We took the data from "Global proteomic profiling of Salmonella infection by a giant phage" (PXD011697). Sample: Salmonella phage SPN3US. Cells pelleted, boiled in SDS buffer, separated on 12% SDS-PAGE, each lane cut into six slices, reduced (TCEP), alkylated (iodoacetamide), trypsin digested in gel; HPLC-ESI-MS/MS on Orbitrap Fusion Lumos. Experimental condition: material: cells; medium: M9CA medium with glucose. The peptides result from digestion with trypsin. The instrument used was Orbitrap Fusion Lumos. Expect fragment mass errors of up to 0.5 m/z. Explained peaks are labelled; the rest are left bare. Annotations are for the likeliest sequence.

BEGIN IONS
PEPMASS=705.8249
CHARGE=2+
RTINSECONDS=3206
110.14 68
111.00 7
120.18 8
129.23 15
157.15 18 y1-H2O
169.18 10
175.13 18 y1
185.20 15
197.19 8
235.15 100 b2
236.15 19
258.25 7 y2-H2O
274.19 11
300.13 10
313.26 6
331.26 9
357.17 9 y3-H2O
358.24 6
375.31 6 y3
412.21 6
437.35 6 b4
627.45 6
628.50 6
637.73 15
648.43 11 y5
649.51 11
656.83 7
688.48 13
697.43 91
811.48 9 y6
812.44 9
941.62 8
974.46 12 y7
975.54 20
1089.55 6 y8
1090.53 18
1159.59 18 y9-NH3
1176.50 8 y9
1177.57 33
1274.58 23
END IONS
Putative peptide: HPSDYYSWVTR - very strong
Calculated mass: 1409.6364 Da | Error: -0.8 ppm | Explained intensity: 33% | Cleavages seen: 7 of 10 | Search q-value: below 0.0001 | Protein: Uncharacterized protein (SPN3US_0004, G5DE97) | Position in protein: 71-81 | Organism: Salmonella phage | Neutral mass: 1409.635 Da | Stretches of unproven order: H1-P2, S7-W8, V9-T10